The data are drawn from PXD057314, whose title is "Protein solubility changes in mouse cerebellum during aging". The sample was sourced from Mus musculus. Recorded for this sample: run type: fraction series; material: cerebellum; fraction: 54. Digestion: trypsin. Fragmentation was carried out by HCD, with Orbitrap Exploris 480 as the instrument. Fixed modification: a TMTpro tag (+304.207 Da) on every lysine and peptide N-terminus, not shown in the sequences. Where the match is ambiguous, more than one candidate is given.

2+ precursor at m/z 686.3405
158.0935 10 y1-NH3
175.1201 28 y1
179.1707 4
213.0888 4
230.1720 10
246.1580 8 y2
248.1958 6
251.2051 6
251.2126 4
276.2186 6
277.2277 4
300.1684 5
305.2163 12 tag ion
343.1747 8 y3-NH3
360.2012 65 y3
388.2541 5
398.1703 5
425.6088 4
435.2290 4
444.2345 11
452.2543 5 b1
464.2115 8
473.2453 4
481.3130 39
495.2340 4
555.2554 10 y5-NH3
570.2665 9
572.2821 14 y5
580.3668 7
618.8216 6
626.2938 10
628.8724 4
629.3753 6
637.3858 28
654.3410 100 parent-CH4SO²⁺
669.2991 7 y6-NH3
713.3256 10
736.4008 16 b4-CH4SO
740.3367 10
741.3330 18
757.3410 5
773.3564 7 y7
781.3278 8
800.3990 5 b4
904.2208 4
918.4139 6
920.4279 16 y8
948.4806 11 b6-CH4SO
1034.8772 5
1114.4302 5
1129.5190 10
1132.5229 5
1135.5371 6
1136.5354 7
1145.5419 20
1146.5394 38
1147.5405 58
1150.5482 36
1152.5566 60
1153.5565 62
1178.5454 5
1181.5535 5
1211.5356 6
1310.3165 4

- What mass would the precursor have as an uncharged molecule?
  Neutral mass = 2 × (m/z − 1.00728) = 1370.666 Da.

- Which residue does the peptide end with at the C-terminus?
  That is arginine (R).

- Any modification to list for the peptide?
  Yes. To be listed: oxidation on M1.

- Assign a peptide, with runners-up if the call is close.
  - M[+15.9949]FSNPDNAR, 99%

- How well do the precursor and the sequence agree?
  The mass error is +6.6 ppm, as the calculated m/z is 686.3359.